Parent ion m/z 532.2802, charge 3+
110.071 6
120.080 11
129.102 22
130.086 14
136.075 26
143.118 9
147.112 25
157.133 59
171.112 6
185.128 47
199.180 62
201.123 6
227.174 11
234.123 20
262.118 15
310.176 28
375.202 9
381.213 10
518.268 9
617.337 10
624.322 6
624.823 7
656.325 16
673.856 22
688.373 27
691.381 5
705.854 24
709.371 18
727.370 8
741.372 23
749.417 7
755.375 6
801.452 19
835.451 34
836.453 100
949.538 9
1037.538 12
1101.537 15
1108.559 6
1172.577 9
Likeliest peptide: IAVADRVDNM(+15.99)LAYK
Match confidence: medium, 70%
Other contenders: LAVADRVDNM(+15.99)LAYK, very low, 30%
Leucine and isoleucine cannot be told apart here.
Neutral mass: 1593.819 Da
Annotation, assuming the first:
110.071 6 n/a
120.080 11 n/a
129.102 22 y1-H2O
130.086 14 y1-NH3
136.075 26 imm Y
143.118 9 n/a
147.112 25 y1
157.133 59 a2
171.112 6 n/a
185.128 47 b2
199.180 62 n/a
201.123 6 n/a
227.174 11 n/a
234.123 20 n/a
262.118 15 n/a
310.176 28 y2
375.202 9 n/a
381.213 10 y3
518.268 9 n/a
617.337 10 n/a
624.322 6 y11-CH4SO^2
624.823 7 y11-CH4SO^2+i
656.325 16 y11^2
673.856 22 y12-CH4SO^2
688.373 27 n/a
691.381 5 n/a
705.854 24 y12^2
709.371 18 y13-CH4SO^2
727.370 8 n/a
741.372 23 y13^2
749.417 7 n/a
755.375 6 y6
801.452 19 n/a
835.451 34 n/a
836.453 100 n/a
949.538 9 n/a
1037.538 12 b10-CH4SO
1101.537 15 b10
1108.559 6 n/a
1172.577 9 n/a

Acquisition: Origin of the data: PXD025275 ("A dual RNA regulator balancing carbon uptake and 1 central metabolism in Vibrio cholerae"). Species sampled: Vibrio cholerae O1 biovar El Tor str. N16961. The sample: material: cell lysate immunoprecipitate; genotype: wild type with SPA-tagged vcdP over-expression plasmid; treatment: anti-FLAG pull-down; medium: LB; time: mid-log phase. Protease: trypsin. These are HCD spectra acquired on Q Exactive Plus.